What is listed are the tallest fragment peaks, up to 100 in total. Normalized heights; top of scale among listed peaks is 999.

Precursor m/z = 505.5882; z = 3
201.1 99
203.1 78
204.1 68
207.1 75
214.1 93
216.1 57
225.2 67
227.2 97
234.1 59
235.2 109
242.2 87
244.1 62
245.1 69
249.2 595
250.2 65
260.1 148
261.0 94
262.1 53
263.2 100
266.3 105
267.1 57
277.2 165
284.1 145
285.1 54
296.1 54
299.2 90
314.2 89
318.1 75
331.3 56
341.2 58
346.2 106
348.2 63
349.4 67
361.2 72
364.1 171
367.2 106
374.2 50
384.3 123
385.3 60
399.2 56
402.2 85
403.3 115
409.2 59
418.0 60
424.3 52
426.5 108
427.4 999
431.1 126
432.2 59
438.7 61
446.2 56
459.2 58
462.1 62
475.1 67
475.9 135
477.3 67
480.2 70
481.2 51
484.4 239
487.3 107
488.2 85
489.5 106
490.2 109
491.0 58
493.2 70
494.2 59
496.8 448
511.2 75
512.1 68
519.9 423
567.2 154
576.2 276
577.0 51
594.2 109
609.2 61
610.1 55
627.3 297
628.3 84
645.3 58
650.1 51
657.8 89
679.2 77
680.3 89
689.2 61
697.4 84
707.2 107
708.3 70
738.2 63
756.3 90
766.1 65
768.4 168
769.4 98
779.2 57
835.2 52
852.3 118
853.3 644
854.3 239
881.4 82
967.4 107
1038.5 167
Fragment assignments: 427.4 [y(7)^2], 853.3 [y(7)], 519.9 [y(9)^2], 627.3 [y(5)], 576.2 [y(10)^2], 484.4 [y(8)^2], 854.3 [y(7)+i], 364.1 [b(3)], 1038.5 [y(9)], 260.1 [y(2)], 490.2 [y(4)], 967.4 [y(8)], 201.1 [b(2)], 756.3 [y(6)], 314.2 [y(5)^2], 657.8 [y(11)^2], 361.2 [y(3)], 477.3 [b(4)], 459.2 [b(4)-H2O]
Rank 1: EAYIANPEHETLK
Est. probability: 99%
PTMs: none
Molecular formula: C67H103N17O23
Share of listed intensity explained: 37%
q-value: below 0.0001
Protein match: L-lysine 2,3-aminomutase (kamA, O34676)
Observed mass: 1513.743 Da
Residues whose order the peaks leave open: E1-A2, L12-K13

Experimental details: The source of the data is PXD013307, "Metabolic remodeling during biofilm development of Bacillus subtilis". The analysed material came from Bacillus subtilis subsp. subtilis NCIB 3610 = ATCC 6051 = DSM 10. Conditions of this sample: strain: NCIB 3610; material: pellicle biofilm cells; time: 32 h. Enzyme: trypsin. Peptides were fragmented with HCD. Fragments were measured at unit resolution, so match them within 0.5 m/z.